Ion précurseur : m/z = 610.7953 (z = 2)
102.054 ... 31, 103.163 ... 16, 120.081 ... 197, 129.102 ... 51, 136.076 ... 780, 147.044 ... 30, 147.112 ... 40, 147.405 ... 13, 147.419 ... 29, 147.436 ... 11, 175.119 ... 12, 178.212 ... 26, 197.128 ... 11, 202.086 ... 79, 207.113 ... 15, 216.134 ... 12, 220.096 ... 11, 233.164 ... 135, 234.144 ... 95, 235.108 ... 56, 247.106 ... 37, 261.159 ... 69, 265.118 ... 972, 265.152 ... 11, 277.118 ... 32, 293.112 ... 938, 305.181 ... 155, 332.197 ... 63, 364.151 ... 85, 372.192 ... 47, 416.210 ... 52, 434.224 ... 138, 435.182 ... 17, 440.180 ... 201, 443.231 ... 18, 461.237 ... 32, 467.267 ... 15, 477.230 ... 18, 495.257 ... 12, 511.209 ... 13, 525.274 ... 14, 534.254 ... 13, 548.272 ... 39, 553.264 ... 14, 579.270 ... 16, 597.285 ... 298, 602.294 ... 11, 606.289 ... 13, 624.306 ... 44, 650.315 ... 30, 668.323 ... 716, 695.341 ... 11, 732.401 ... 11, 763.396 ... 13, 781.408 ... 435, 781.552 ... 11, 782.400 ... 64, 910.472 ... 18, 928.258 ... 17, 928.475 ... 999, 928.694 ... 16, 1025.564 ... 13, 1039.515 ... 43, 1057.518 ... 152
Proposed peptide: YEFLAYEASK
Match confidence: secure, 99%
Mods: none
Molecular formula: C58H81N11O18
Theoretical neutral mass: 1219.5761 Da
Matched intensity: 93%
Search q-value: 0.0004
Neutral mass: 1219.576 Da
Peptide ends: one end was not made by the enzyme
Explained peaks: immonium E 102.05 | immonium F 120.08 | y1-H2O 129.10 | immonium Y 136.08 | y1 147.11 | internal AY-CO 207.11 | y2-H2O 216.13 | internal FL-CO 233.16 | y2 234.14 | internal AY 235.11 | internal FL 261.16 | a2 265.12 | internal EF 277.12 | b2 293.11 | y3 305.18 | internal FLA 332.20 | internal AYE 364.15 | y4-H2O 416.21 | y4 434.22 | internal AYEA 435.18 | b3 440.18 | internal EFLA 461.24 | internal LAYE 477.23 | internal FLAY 495.26 | a4 525.27 | b4 553.26 | y5-H2O 579.27 | y5 597.29 | b5-H2O 606.29 | b5 624.31 | y6-H2O 650.32 | y6 668.32 | y7-H2O 763.40 | y7 781.41 | y7 iso1 782.40 | y8-H2O 910.47 | y8 928.48 | y9-H2O 1039.52 | y9 1057.52

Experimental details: Conditions of this sample: run type: standard; material: synthetic tryptic peptide pool. Fragment spectra were generated by HCD and measured on Orbitrap Fusion ETD. Source: synthetic peptides.